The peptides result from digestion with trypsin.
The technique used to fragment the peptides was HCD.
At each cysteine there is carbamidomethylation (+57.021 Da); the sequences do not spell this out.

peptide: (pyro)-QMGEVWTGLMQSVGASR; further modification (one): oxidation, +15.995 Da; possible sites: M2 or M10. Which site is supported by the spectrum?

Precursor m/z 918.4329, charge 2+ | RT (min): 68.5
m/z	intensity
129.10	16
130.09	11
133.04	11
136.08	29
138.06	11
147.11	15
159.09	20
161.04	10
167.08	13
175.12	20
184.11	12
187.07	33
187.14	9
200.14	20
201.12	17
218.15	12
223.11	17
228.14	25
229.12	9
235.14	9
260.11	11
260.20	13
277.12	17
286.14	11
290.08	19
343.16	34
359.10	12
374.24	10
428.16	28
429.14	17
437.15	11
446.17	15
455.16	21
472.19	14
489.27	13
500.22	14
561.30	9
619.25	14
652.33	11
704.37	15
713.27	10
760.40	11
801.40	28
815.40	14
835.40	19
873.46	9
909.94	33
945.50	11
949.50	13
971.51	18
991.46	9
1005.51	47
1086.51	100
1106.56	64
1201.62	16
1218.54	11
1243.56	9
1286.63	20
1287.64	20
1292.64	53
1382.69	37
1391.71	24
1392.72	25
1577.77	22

M2 accounts for y10 at 1005.51, y11 at 1106.56 and y12 at 1292.64, which M10 cannot do. (pyro)-QM(ox)GEVWTGLMQSVGASR, with M2 as the site.

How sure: probable
Matched peaks: y1 at 175.12; y5 at 489.27; y7 at 704.37; y8 at 835.40; y10 at 1005.51; y11 at 1106.56; y12 at 1292.64; y13 at 1391.71; y15 at 1577.77; b6-NH3 at 713.27; int. VGA at 228.14; int. GEV at 286.14; Imm-W at 159.09; y13 M+1 at 1392.72